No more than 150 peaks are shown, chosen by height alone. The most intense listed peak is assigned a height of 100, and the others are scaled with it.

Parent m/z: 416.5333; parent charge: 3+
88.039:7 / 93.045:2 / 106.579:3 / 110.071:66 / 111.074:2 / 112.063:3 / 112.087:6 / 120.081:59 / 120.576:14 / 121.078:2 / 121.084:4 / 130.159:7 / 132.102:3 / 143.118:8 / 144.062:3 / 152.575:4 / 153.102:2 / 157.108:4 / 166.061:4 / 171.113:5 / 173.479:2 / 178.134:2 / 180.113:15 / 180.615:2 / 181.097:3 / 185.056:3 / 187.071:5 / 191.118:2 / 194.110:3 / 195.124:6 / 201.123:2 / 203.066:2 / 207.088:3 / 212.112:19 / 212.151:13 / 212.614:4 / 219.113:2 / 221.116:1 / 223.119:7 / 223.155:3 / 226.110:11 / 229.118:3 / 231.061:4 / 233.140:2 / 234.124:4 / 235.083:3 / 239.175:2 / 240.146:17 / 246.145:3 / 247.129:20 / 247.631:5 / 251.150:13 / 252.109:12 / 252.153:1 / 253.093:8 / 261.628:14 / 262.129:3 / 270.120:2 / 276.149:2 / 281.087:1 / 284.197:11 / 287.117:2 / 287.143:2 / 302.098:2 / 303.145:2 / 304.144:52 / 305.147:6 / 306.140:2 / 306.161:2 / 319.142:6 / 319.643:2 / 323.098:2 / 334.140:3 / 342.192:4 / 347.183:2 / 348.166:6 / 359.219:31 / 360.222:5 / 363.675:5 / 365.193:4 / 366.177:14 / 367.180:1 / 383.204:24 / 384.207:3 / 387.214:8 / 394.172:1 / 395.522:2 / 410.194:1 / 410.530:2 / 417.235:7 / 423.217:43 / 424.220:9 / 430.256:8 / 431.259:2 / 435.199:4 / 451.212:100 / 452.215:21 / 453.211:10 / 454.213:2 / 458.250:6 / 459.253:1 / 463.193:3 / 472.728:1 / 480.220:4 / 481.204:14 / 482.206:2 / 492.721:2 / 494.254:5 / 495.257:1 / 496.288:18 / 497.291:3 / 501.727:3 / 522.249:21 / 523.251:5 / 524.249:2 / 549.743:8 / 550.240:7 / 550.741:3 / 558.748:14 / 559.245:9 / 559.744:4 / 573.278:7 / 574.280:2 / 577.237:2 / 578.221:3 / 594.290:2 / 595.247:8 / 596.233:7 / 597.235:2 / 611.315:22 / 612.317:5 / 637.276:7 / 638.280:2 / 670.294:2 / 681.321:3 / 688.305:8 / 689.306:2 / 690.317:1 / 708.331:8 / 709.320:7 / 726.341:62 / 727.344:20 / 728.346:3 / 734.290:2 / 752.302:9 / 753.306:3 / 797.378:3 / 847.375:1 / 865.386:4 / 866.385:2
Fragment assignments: 88.039 = immonium D | 110.071 = immonium H | 111.074 = immonium H 13C | 112.087 = immonium R-NH3 | 120.081 = immonium F | 121.084 = immonium F 13C | 132.102 = y1+ | 144.062 = b2-NH3++ | 152.575 = b2++ | 187.071 = internal AD | 191.118 = internal FA-CO | 203.066 = internal DD-CO | 219.113 = internal FA | 223.155 = internal LH-CO | 226.110 = b3++ | 229.118 = y2-NH3+ | 231.061 = internal DD | 240.146 = b2-CH4SO+ | 246.145 = y2+ | 251.150 = internal LH | 252.109 = internal HN | 252.153 = internal LH 13C | 261.628 = b4++ | 262.129 = b4++ 13C | 276.149 = a2+ | 287.117 = b2-NH3+ | 302.098 = internal ADD | 304.144 = b2+ | 305.147 = b2+ 13C | 306.161 = y5++ | 319.142 = b5++ | 319.643 = b5++ 13C | 334.140 = internal FAD | 363.675 = y6++ | 365.193 = y3-H2O+ | 366.177 = y3-NH3+ | 367.180 = y3-NH3+ 13C | 383.204 = y3+ | 384.207 = y3+ 13C | 387.214 = b3-CH4SO+ | 410.530 = p-H2O+++ | 423.217 = a3+ | 424.220 = a3+ 13C | 451.212 = b3+ | 452.215 = b3+ 13C | 458.250 = b4-CH4SO+ | 459.253 = b4-CH4SO+ 13C | 472.728 = y8++ | 480.220 = internal DLHN | 481.204 = internal DDLH | 482.206 = internal DDLH 13C | 492.721 = b8-H2O++ | 494.254 = a4+ | 495.257 = a4+ 13C | 496.288 = y4+ | 497.291 = y4+ 13C | 501.727 = b8++ | 522.249 = b4+ | 523.251 = b4+ 13C | 549.743 = b9-H2O++ | 550.240 = b9-H2O++ 13C | 550.741 = b9-H2O++ 13C2 | 558.748 = b9++ | 559.245 = b9++ 13C | 559.744 = b9++ 13C2 | 573.278 = b5-CH4SO+ | 574.280 = b5-CH4SO+ 13C | 594.290 = y5-NH3+ | 611.315 = y5+ | 612.317 = y5+ 13C | 637.276 = b5+ | 638.280 = b5+ 13C | 688.305 = b6-CH4SO+ | 689.306 = b6-CH4SO+ 13C | 708.331 = y6-H2O+ | 709.320 = y6-NH3+ | 726.341 = y6+ | 727.344 = y6+ 13C | 728.346 = y6+ 13C2 | 734.290 = b6-H2O+ | 752.302 = b6+ | 753.306 = b6+ 13C | 797.378 = y7+ | 847.375 = b7-H2O+ | 865.386 = b7+ | 866.385 = b7+ 13C
Best hit: RM[Oxidation]FADDLHNL [99%]
Modified residues: oxidation on M2 | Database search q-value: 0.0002 | Observed mass: 1246.578 Da | Order not shown by the fragments: R1-M2

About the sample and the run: The sample was prepared from Homo sapiens. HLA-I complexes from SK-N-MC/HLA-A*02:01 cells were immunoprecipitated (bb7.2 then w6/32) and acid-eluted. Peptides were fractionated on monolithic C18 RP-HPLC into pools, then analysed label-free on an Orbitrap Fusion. The spectra come from peptides that were not subjected to protease digestion. Spectra from Orbitrap Fusion, fragmentation method HCD.